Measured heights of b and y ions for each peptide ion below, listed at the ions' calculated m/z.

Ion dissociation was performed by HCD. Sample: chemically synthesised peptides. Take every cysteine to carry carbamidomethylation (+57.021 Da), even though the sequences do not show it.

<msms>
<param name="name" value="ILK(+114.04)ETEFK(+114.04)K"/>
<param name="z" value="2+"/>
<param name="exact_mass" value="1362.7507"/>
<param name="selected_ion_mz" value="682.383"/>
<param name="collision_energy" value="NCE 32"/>
<moz>147.113 227.175 389.251 469.313 536.319 569.299 598.356 625.841 665.362 766.409 895.452 1137.590 1217.652 1250.674</moz>
<i>210 170 300 390 280 649 50 470 180 599 999 739 30 100</i>
<assignment>"y1" "b2" "y2" "b3" "y3" "y7^2+" "b4" "y8^2+" "y4" "y5" "y6" "y7" "b8" "y8"</assignment>
</msms>

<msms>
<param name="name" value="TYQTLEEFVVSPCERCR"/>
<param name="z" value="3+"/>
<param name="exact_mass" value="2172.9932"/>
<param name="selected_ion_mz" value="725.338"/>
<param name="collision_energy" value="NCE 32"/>
<moz>175.119 265.118 393.177 439.192 482.708 491.251 494.225 532.242 581.776 655.311 719.832 784.353 840.895 877.377 891.419 955.448 964.409 1036.980 1309.614</moz>
<i>160 160 70 60 60 30 30 140 120 310 360 589 490 30 999 699 40 30 30</i>
<assignment>"y1" "b2" "b3" "y6^2+" "y7^2+" "y3" "b4" "y8^2+" "y9^2+" "y10^2+" "y11^2+" "y12^2+" "y13^2+" "y6" "y14^2+" "y15^2+" "y7" "y16^2+" "y10"</assignment>
</msms>

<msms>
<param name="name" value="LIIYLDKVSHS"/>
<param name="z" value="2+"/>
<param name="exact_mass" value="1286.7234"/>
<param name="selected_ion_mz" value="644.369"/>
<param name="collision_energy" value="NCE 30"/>
<moz>106.050 227.175 243.109 330.141 340.259 393.211 429.209 474.743 503.323 531.285 557.304 587.827 591.848 672.331 785.415 948.479 958.597 1045.629 1061.563 1174.647</moz>
<i>30 999 120 120 270 40 70 200 100 599 130 130 70 270 400 559 20 60 500 10</i>
<assignment>"y1" "b2" "y2" "y3" "b3" "y7^2+" "y4" "y8^2+" "b4" "y9^2+" "y5" "y10^2+" "b10^2+" "y6" "y7" "y8" "b8" "b9" "y9" "y10"</assignment>
</msms>

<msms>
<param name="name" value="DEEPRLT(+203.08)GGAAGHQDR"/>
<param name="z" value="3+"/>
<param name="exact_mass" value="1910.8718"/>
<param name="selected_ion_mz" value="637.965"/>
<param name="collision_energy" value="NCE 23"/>
<moz>175.119 245.077 278.135 306.646 342.165 374.119 555.263 612.285 683.322 769.887 834.408 869.387</moz>
<i>390 430 70 60 80 160 70 230 190 999 569 190</i>
<assignment>"y1" "b2" "y4^2+" "y5^2+" "y6^2+" "b3" "y4" "y5" "y6" "y13^2+" "y14^2+" "b15^2+"</assignment>
</msms>

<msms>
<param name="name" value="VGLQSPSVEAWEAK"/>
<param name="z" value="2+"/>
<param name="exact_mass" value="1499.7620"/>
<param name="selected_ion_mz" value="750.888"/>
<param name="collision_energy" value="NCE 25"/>
<moz>147.113 157.097 218.150 270.181 347.193 398.240 485.272 508.756 533.272 552.272 582.325 604.309 616.301 669.357 672.843 701.354 733.352 768.425 832.420 897.468 919.452 968.505 1016.505 1103.537 1154.584 1231.595 1283.627 1401.701</moz>
<i>40 40 120 190 100 310 230 90 90 40 20 100 140 10 80 40 140 30 30 20 60 20 999 679 20 100 20 10</i>
<assignment>"y1" "b2" "y2" "b3" "y3" "b4" "b5" "y9^2+" "y4" "y10^2+" "b6" "y5" "y11^2+" "b7" "y12^2+" "y13^2+" "y6" "b8" "y7" "b9" "y8" "b10" "y9" "y10" "b11" "y11" "b12" "y13"</assignment>
</msms>

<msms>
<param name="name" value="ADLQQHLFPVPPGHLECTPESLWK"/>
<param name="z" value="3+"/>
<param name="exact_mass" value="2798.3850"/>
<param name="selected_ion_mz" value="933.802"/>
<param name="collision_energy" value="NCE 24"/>
<moz>333.192 693.331 700.337 769.399 806.416 825.901 890.462 923.961 953.484 997.496 1020.482 1054.038 1122.567 1149.605 1262.609 1553.742</moz>
<i>71 71 36 107 143 999 36 143 178 143 36 36 36 321 71 36</i>
<assignment>"y2" "b6" "y11^2+" "b14^2+" "b7" "y14^2+" "b16^2+" "y16^2+" "b8" "y17^2+" "y8" "y18^2+" "y19^2+" "b10" "y10" "y13"</assignment>
</msms>

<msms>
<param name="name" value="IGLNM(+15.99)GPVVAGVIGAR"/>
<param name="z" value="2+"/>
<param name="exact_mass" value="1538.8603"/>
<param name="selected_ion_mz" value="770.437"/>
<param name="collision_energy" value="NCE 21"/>
<moz>171.113 175.119 246.156 284.197 303.178 398.240 416.262 469.793 515.330 545.275 571.821 572.352 602.297 628.843 643.389 685.385 713.895 742.457 798.418 841.525 897.486 938.578 968.523 995.600 1025.545 1124.613 1142.635 1237.697 1256.678 1294.719 1365.756</moz>
<i>30 150 60 50 490 220 370 30 40 370 100 490 200 959 929 480 330 480 170 40 270 589 170 999 20 150 310 160 60 20 60</i>
<assignment>"b2" "y1" "y2" "b3" "y3" "b4" "y4" "y10^2+" "y5" "b5" "y12^2+" "y6" "b6" "y13^2+" "y7" "y14^2+" "y15^2+" "y8" "b8" "y9" "b9" "y10" "b10" "y11" "b11" "b12" "y12" "b13" "y13" "b14" "b15"</assignment>
</msms>

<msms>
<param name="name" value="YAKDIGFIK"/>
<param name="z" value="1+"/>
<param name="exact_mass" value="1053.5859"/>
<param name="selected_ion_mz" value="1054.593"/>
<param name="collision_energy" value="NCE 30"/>
<moz>147.113 260.197 363.203 407.265 464.287 478.230 577.371 591.314 648.335 692.398 795.404 820.493 891.530 908.488</moz>
<i>140 160 120 150 999 689 989 400 240 519 779 330 100 649</i>
<assignment>"y1" "y2" "b3" "y3" "y4" "b4" "y5" "b5" "b6" "y6" "b7" "y7" "y8" "b8"</assignment>
</msms>

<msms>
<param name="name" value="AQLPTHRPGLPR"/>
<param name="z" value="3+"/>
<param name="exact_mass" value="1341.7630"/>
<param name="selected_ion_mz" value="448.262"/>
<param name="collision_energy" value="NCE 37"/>
<moz>175.119 200.103 272.172 313.187 348.219 416.749 467.272 515.799 539.330 572.341 636.370</moz>
<i>130 649 70 30 40 130 180 999 380 360 20</i>
<assignment>"y1" "b2" "y2" "b3" "y6^2+" "y7^2+" "y8^2+" "y9^2+" "y5" "y10^2+" "y11^2+"</assignment>
</msms>

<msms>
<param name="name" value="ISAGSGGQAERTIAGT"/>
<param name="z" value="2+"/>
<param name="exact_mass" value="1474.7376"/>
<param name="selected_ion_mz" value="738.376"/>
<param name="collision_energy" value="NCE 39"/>
<moz>120.066 177.087 201.123 248.124 272.160 618.357 658.315 747.400 818.437 946.495 1003.517 1014.496 1060.538 1115.544 1147.570 1204.592 1228.628 1275.629 1362.661</moz>
<i>289 193 662 48 36 457 48 337 734 229 566 72 999 132 481 819 48 505 505</i>
<assignment>"y1" "y2" "b2" "y3" "b3" "y6" "b8" "y7" "y8" "y9" "y10" "b11" "y11" "b12" "y12" "y13" "b13" "y14" "y15"</assignment>
</msms>